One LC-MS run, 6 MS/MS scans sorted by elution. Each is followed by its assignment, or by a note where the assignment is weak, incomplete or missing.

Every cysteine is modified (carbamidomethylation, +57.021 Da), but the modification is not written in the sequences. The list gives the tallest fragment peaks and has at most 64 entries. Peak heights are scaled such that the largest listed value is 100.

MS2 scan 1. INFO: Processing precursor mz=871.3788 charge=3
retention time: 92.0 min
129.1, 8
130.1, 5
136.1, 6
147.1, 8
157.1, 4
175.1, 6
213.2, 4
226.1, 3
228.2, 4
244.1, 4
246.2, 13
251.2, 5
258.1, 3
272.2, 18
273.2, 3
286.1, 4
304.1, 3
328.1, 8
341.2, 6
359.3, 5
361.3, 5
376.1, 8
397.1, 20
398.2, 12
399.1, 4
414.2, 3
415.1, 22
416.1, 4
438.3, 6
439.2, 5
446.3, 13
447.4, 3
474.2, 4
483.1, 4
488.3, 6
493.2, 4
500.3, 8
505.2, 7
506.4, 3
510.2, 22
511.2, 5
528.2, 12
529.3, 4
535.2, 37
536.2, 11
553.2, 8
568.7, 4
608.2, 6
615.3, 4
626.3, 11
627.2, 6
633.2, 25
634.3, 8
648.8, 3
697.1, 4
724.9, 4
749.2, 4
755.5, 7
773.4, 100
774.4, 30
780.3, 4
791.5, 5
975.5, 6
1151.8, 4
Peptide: SSSSTSLNSHSPLM[+15.9949]TAMEDPPS[+79.9663]PR
Chance of being right: 45%
Other contenders: SSSSTSLNSHS[+79.9663]PLMTAM[+15.9949]EDPPSPR (5%)
Fragment annotation, taking the likeliest candidate:
129.1, 8 unknown
130.1, 5 unknown
136.1, 6 unknown
147.1, 8 a_2
157.1, 4 unknown
175.1, 6 unknown
213.2, 4 unknown
226.1, 3 unknown
228.2, 4 unknown
244.1, 4 b_3-H2O
246.2, 13 unknown
251.2, 5 unknown
258.1, 3 unknown
272.2, 18 y_2
273.2, 3 unknown
286.1, 4 unknown
304.1, 3 unknown
328.1, 8 unknown
341.2, 6 y_3-H3PO4
359.3, 5 unknown
361.3, 5 unknown
376.1, 8 unknown
397.1, 20 unknown
398.2, 12 unknown
399.1, 4 unknown
414.2, 3 unknown
415.1, 22 unknown
416.1, 4 unknown
438.3, 6 y_4-H3PO4
439.2, 5 unknown
446.3, 13 unknown
447.4, 3 unknown
474.2, 4 unknown
483.1, 4 unknown
488.3, 6 unknown
493.2, 4 unknown
500.3, 8 unknown
505.2, 7 unknown
506.4, 3 unknown
510.2, 22 unknown
511.2, 5 unknown
528.2, 12 unknown
529.3, 4 unknown
535.2, 37 y_5-H3PO4
536.2, 11 unknown
553.2, 8 unknown
568.7, 4 unknown
608.2, 6 unknown
615.3, 4 unknown
626.3, 11 unknown
627.2, 6 unknown
633.2, 25 y_5
634.3, 8 y_5 13C
648.8, 3 unknown
697.1, 4 unknown
724.9, 4 unknown
749.2, 4 unknown
755.5, 7 unknown
773.4, 100 unknown
774.4, 30 unknown
780.3, 4 unknown
791.5, 5 unknown
975.5, 6 unknown
1151.8, 4 unknown

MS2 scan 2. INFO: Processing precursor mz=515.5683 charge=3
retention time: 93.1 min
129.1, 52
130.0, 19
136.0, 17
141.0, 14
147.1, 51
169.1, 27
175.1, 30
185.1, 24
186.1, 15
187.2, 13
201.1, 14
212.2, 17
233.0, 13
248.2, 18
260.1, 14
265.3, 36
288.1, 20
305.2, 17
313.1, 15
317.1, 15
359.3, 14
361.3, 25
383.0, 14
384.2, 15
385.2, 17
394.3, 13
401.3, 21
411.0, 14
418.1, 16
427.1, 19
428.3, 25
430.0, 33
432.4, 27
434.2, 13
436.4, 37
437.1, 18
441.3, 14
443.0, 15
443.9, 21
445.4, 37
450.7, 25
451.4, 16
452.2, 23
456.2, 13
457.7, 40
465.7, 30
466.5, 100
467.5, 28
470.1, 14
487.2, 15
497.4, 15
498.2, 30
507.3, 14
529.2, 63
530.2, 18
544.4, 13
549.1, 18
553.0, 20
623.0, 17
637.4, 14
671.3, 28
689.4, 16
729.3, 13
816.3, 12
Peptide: SSS[+79.9663]VHS[+79.9663]ASLPALTK
Chance of being right: 40%
Other contenders: SSSVHS[+79.9663]AS[+79.9663]LPALTK (20%); SSS[+79.9663]VHSAS[+79.9663]LPALTK (10%); SS[+79.9663]SVHS[+79.9663]ASLPALTK (10%)
Fragment annotation, taking the likeliest candidate:
129.1, 52 y_1-H2O
130.0, 19 unknown
136.0, 17 unknown
141.0, 14 unknown
147.1, 51 y_1
169.1, 27 unknown
175.1, 30 b_2
185.1, 24 unknown
186.1, 15 unknown
187.2, 13 unknown
201.1, 14 unknown
212.2, 17 unknown
233.0, 13 unknown
248.2, 18 y_2
260.1, 14 unknown
265.3, 36 y_5^2+
288.1, 20 unknown
305.2, 17 unknown
313.1, 15 unknown
317.1, 15 unknown
359.3, 14 unknown
361.3, 25 y_3
383.0, 14 unknown
384.2, 15 unknown
385.2, 17 unknown
394.3, 13 unknown
401.3, 21 unknown
411.0, 14 unknown
418.1, 16 unknown
427.1, 19 unknown
428.3, 25 unknown
430.0, 33 unknown
432.4, 27 y_4
434.2, 13 unknown
436.4, 37 unknown
437.1, 18 unknown
441.3, 14 unknown
443.0, 15 unknown
443.9, 21 unknown
445.4, 37 unknown
450.7, 25 unknown
451.4, 16 unknown
452.2, 23 b_8^2+
456.2, 13 unknown
457.7, 40 y_12^3+
465.7, 30 unknown
466.5, 100 unknown
467.5, 28 unknown
470.1, 14 unknown
487.2, 15 unknown
497.4, 15 unknown
498.2, 30 unknown
507.3, 14 unknown
529.2, 63 y_5
530.2, 18 y_5 13C
544.4, 13 unknown
549.1, 18 unknown
553.0, 20 y_10^2+
623.0, 17 unknown
637.4, 14 unknown
671.3, 28 unknown
689.4, 16 unknown
729.3, 13 y_13^2+
816.3, 12 b_7

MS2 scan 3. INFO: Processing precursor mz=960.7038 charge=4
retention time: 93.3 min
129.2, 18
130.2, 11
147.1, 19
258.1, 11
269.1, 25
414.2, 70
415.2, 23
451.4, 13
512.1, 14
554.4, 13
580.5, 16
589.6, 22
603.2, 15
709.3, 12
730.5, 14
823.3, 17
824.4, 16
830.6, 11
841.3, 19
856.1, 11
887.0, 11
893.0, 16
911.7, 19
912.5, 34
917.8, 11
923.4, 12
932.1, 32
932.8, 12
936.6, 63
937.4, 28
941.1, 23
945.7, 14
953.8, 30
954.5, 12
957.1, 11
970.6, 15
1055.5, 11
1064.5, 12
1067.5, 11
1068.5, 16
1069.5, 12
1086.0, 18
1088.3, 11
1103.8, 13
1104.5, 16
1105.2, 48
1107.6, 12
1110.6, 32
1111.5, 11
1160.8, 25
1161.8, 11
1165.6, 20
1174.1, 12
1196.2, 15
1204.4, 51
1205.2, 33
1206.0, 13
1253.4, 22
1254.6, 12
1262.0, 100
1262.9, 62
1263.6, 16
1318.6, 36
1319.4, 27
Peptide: SRST[+79.9663]PSSGNNHIDSLSVDRENGVNATQINEELYR
Chance of being right: 50%
Other contenders: SRS[+79.9663]TPSSGNNHIDSLSVDRENGVNATQINEELYR (25%); S[+79.9663]RSTPSSGNNHIDSLSVDRENGVNATQINEELYR (20%)
Fragment annotation, taking the likeliest candidate:
129.2, 18 unknown
130.2, 11 unknown
147.1, 19 unknown
258.1, 11 unknown
269.1, 25 unknown
414.2, 70 b_4-H3PO4
415.2, 23 b_4-H3PO4 13C
451.4, 13 y_3
512.1, 14 b_4
554.4, 13 b_11-H3PO4^2+
580.5, 16 y_4
589.6, 22 unknown
603.2, 15 b_11^2+
709.3, 12 y_5
730.5, 14 unknown
823.3, 17 y_6 or b_8-NH3
824.4, 16 unknown
830.6, 11 unknown
841.3, 19 unknown
856.1, 11 unknown
887.0, 11 unknown
893.0, 16 unknown
911.7, 19 unknown
912.5, 34 unknown
917.8, 11 unknown
923.4, 12 unknown
932.1, 32 unknown
932.8, 12 unknown
936.6, 63 unknown
937.4, 28 b_9-NH3
941.1, 23 unknown
945.7, 14 unknown
953.8, 30 y_16^2+
954.5, 12 b_9
957.1, 11 unknown
970.6, 15 b_10-H3PO4
1055.5, 11 unknown
1064.5, 12 y_8
1067.5, 11 unknown
1068.5, 16 b_10
1069.5, 12 b_10 13C
1086.0, 18 unknown
1088.3, 11 unknown
1103.8, 13 unknown
1104.5, 16 unknown
1105.2, 48 unknown
1107.6, 12 b_11-H3PO4
1110.6, 32 b_20^2+ or y_30^3+
1111.5, 11 unknown
1160.8, 25 y_20^2+
1161.8, 11 unknown
1165.6, 20 y_9
1174.1, 12 unknown
1196.2, 15 b_22^2+
1204.4, 51 y_21^2+
1205.2, 33 unknown
1206.0, 13 unknown
1253.4, 22 unknown
1254.6, 12 unknown
1262.0, 100 y_22^2+
1262.9, 62 unknown
1263.6, 16 unknown
1318.6, 36 b_12
1319.4, 27 b_12 13C

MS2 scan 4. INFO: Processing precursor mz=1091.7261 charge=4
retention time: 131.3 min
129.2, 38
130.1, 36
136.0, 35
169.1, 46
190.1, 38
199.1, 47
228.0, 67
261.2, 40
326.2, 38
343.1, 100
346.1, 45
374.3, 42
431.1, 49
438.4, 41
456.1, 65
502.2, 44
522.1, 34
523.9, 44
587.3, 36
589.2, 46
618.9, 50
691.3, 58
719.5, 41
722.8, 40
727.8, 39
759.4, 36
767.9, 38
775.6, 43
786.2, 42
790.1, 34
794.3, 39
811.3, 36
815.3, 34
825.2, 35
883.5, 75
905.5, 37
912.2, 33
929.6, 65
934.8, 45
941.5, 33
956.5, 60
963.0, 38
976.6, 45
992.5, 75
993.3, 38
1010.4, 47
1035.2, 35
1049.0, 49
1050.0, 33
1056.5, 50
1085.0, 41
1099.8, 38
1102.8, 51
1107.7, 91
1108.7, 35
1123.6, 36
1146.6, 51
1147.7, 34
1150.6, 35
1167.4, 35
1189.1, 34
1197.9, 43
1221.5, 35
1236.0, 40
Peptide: no reliable match

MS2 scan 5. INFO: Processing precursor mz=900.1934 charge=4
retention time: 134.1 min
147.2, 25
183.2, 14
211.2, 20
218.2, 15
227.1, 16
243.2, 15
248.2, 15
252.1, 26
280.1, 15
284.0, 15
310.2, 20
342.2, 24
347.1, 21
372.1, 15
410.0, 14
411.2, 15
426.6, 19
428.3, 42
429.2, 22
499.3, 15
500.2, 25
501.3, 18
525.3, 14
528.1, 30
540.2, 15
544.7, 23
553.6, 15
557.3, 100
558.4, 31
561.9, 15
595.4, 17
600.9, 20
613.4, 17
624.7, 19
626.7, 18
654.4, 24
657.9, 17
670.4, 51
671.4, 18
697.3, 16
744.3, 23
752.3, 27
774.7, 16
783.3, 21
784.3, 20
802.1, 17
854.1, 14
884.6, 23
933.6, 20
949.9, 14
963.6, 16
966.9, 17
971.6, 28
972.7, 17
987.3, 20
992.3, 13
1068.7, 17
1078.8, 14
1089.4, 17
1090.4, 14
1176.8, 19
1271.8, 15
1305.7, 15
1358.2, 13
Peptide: TSHKMS[+79.9663]PTSS[+79.9663]IIGIPEDGELSGNQSTILPIVTK
Chance of being right: 15%
Other contenders: TSHKMS[+79.9663]PTS[+79.9663]SIIGIPEDGELSGNQSTILPIVTK (15%); TS[+79.9663]HKMSPTSS[+79.9663]IIGIPEDGELSGNQSTILPIVTK (5%); TSHKMS[+79.9663]PT[+79.9663]SSIIGIPEDGELSGNQSTILPIVTK (5%)
Fragment annotation, taking the likeliest candidate:
147.2, 25 y_1
183.2, 14 unknown
211.2, 20 unknown
218.2, 15 unknown
227.1, 16 unknown
243.2, 15 unknown
248.2, 15 y_2
252.1, 26 unknown
280.1, 15 unknown
284.0, 15 unknown
310.2, 20 unknown
342.2, 24 unknown
347.1, 21 y_3
372.1, 15 unknown
410.0, 14 unknown
411.2, 15 unknown
426.6, 19 b_8-H3PO4^2+
428.3, 42 unknown
429.2, 22 unknown
499.3, 15 unknown
500.2, 25 unknown
501.3, 18 unknown
525.3, 14 unknown
528.1, 30 unknown
540.2, 15 y_5-NH3
544.7, 23 unknown
553.6, 15 unknown
557.3, 100 y_5
558.4, 31 y_5 13C
561.9, 15 unknown
595.4, 17 unknown
600.9, 20 unknown
613.4, 17 unknown
624.7, 19 unknown
626.7, 18 unknown
654.4, 24 b_6-H3PO4
657.9, 17 unknown
670.4, 51 y_6
671.4, 18 y_6 13C
697.3, 16 unknown
744.3, 23 b_13^2+ or b_21-H3PO4^3+
752.3, 27 b_6
774.7, 16 unknown
783.3, 21 unknown
784.3, 20 unknown
802.1, 17 unknown
854.1, 14 unknown
884.6, 23 y_8
933.6, 20 unknown
949.9, 14 unknown
963.6, 16 unknown
966.9, 17 unknown
971.6, 28 y_9 or b_17^2+
972.7, 17 unknown
987.3, 20 unknown
992.3, 13 unknown
1068.7, 17 unknown
1078.8, 14 unknown
1089.4, 17 unknown
1090.4, 14 unknown
1176.8, 19 unknown
1271.8, 15 unknown
1305.7, 15 unknown
1358.2, 13 unknown

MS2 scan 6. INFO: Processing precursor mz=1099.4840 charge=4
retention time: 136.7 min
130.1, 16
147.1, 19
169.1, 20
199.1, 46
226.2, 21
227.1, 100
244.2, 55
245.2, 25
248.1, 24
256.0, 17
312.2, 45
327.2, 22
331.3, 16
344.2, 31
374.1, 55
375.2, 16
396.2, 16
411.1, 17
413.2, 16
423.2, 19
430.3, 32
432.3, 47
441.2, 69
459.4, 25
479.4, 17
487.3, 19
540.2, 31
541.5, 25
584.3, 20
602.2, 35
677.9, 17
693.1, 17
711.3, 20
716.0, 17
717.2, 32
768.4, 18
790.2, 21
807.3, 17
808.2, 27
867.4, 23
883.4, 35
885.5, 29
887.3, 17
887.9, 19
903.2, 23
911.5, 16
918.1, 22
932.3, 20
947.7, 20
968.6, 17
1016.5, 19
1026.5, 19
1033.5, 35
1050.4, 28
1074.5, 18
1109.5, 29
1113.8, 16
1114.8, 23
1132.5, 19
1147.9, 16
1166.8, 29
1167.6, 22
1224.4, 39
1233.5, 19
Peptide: DQTTSYEPVDEVPEFIDDADS[+79.9663]VNEEEQTVDKNEDAITK
Chance of being right: 35%
Other contenders: DQTTS[+79.9663]YEPVDEVPEFIDDADSVNEEEQTVDKNEDAITK (25%); DQT[+79.9663]TSYEPVDEVPEFIDDADSVNEEEQTVDKNEDAITK (15%); DQTT[+79.9663]SYEPVDEVPEFIDDADSVNEEEQTVDKNEDAITK (10%)
Fragment annotation, taking the likeliest candidate:
130.1, 16 y_1-NH3
147.1, 19 y_1
169.1, 20 unknown
199.1, 46 unknown
226.2, 21 unknown
227.1, 100 b_2-NH3
244.2, 55 b_2
245.2, 25 unknown
248.1, 24 y_2
256.0, 17 unknown
312.2, 45 unknown
327.2, 22 b_3-H2O
331.3, 16 unknown
344.2, 31 unknown
374.1, 55 unknown
375.2, 16 unknown
396.2, 16 unknown
411.1, 17 unknown
413.2, 16 unknown
423.2, 19 unknown
430.3, 32 unknown
432.3, 47 y_4
441.2, 69 unknown
459.4, 25 unknown
479.4, 17 unknown
487.3, 19 unknown
540.2, 31 unknown
541.5, 25 unknown
584.3, 20 unknown
602.2, 35 unknown
677.9, 17 unknown
693.1, 17 unknown
711.3, 20 unknown
716.0, 17 unknown
717.2, 32 unknown
768.4, 18 unknown
790.2, 21 y_7
807.3, 17 b_7-H2O
808.2, 27 unknown
867.4, 23 unknown
883.4, 35 unknown
885.5, 29 unknown
887.3, 17 unknown
887.9, 19 unknown
903.2, 23 unknown
911.5, 16 unknown
918.1, 22 unknown
932.3, 20 unknown
947.7, 20 unknown
968.6, 17 unknown
1016.5, 19 y_9-NH3 or y_18-H3PO4^2+
1026.5, 19 unknown
1033.5, 35 y_9
1050.4, 28 unknown
1074.5, 18 unknown
1109.5, 29 unknown
1113.8, 16 unknown
1114.8, 23 unknown
1132.5, 19 y_10
1147.9, 16 unknown
1166.8, 29 y_21-H3PO4^2+
1167.6, 22 unknown
1224.4, 39 y_22-H3PO4^2+
1233.5, 19 y_11

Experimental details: The sample under study is from Saccharomyces cerevisiae. Proteins were subjected to digestion with trypsin. Acquisition was done on Orbitrap Fusion Lumos. Fragments were measured at unit resolution, so match them within 0.5 m/z.